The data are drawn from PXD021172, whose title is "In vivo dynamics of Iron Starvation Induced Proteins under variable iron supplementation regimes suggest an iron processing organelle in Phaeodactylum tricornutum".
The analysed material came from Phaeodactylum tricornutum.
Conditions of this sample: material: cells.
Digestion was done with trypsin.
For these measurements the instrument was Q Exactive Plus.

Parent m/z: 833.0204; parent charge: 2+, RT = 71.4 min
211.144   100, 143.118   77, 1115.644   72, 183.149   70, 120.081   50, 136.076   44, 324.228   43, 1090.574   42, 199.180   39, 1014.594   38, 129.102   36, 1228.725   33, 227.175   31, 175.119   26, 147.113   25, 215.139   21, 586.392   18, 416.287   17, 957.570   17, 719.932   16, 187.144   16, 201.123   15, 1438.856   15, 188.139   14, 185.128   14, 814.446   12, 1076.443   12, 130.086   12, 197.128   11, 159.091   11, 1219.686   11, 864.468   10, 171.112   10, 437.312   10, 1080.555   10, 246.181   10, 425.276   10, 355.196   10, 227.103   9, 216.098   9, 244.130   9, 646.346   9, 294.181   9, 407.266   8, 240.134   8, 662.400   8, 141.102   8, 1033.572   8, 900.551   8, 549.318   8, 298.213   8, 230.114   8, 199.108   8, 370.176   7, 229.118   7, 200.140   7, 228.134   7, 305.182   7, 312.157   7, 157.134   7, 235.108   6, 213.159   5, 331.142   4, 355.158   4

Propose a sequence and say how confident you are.
IIPLITGGGSGIGLGLVK (0.99)

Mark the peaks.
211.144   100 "?", 143.118   77 "?", 1115.644   72 "y13", 183.149   70 "?", 120.081   50 "?", 136.076   44 "?", 324.228   43 "b3", 1090.574   42 "?", 199.180   39 "a2", 1014.594   38 "y12", 129.102   36 "y1-H2O", 1228.725   33 "y14", 227.175   31 "b2", 175.119   26 "?", 147.113   25 "y1", 215.139   21 "?", 586.392   18 "y6", 416.287   17 "y4", 957.570   17 "y11", 719.932   16 "y16^2", 187.144   16 "?", 201.123   15 "?", 1438.856   15 "y16", 188.139   14 "?", 185.128   14 "?", 814.446   12 "?", 1076.443   12 "?", 130.086   12 "y1-NH3", 197.128   11 "?", 159.091   11 "?", 1219.686   11 "?", 864.468   10 "?", 171.112   10 "?", 437.312   10 "b4", 1080.555   10 "?", 246.181   10 "y2", 425.276   10 "internal-PLIT", 355.196   10 "?", 227.103   9 "?", 216.098   9 "internal-TGG", 244.130   9 "?", 646.346   9 "?", 294.181   9 "?", 407.266   8 "?", 240.134   8 "?", 662.400   8 "y15-H2O^2", 141.102   8 "?", 1033.572   8 "?", 900.551   8 "y10", 549.318   8 "y13-H2O^2", 298.213   8 "?", 230.114   8 "?", 199.108   8 "?", 370.176   7 "?", 229.118   7 "?", 200.140   7 "?", 228.134   7 "internal-GIG", 305.182   7 "?", 312.157   7 "?", 157.134   7 "?", 235.108   6 "?", 213.159   5 "?", 331.142   4 "?", 355.158   4 "?"

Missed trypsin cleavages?
Zero missed sites.

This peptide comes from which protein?
Ketoreductase domain-containing protein (PHATR_46707, B5Y3J1), residues 10 to 27.

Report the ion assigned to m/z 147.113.
m/z 147.113 is due to y1, that is, the last residue (K), charge 1+.